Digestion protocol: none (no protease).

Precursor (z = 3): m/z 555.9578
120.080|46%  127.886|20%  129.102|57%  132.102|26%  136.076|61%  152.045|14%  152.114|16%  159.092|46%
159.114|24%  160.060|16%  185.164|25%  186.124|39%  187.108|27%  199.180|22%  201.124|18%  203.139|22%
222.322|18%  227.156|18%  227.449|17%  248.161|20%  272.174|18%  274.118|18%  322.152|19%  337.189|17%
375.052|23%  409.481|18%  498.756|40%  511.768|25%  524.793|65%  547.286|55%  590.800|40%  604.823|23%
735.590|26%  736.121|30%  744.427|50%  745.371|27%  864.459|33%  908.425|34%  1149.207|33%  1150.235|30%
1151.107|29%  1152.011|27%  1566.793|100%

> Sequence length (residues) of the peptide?
It has 15 residues.

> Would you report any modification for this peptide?
No reportable modification.

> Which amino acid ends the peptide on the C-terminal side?
K, that is, lysine.

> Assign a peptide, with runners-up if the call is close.
VSWLSPHDPNSVVTK (prob. 0.99)

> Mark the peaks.
129.102 y1-H2O; 159.092 immonium W; 159.114 a2; 187.108 b2; 248.161 y2; 322.152 int SPH; 498.756 y9^2+; 547.286 y10^2+; 590.800 y11^2+; 744.427 y7; 1566.793 y14

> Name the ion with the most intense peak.
It is y14 at m/z 1566.793: the last 14 residues (SWLSPHDPNSVVTK), charge 1+.